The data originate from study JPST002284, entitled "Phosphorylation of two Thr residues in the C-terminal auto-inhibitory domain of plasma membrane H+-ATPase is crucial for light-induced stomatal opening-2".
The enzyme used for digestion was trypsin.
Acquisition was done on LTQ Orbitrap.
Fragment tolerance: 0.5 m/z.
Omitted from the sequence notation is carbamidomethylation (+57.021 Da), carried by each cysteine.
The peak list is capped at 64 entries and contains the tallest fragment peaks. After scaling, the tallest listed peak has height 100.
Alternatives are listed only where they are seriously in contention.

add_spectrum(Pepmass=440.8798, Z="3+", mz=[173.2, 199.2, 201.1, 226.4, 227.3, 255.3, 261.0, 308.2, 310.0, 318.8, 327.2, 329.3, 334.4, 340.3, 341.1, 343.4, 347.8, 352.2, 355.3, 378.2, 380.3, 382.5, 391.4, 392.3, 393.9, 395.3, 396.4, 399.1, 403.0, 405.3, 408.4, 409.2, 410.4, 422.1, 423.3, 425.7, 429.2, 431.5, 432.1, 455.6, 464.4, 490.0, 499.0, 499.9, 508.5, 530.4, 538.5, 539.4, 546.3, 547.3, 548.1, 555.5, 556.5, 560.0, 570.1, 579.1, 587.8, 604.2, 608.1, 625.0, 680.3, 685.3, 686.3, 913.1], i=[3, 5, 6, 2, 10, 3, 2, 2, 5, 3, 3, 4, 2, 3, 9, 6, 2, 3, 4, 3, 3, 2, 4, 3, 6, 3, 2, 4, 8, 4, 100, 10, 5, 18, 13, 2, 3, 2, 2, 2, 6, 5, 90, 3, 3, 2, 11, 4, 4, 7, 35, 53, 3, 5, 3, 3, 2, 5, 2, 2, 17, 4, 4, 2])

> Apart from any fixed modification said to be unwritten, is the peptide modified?
Yes, phosphorylation on S3.

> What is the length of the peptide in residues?
A total of 10 residues.

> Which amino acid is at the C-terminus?
Lysine, symbol K.

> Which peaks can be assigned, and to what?
y7++ 464.4 | y8++ 548.1 | y9++ 604.2 | b2+ 227.3 | b5++ 318.8 | b8++ 530.4 | y8-H3PO4++ 499.0 | y9-H3PO4++ 555.5 | a2+ 199.2 | p-H3PO4+++ 408.4

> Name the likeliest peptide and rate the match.
LLS(+79.97)NKFEFDK (very strong, 99%)

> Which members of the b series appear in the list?
b2, b5 and b8.

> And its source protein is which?
EF-hand domain-containing protein (AXX17_At4g44130, A0A178V2T0), residues 248 to 257 (not unique: other genes encoding it, 1).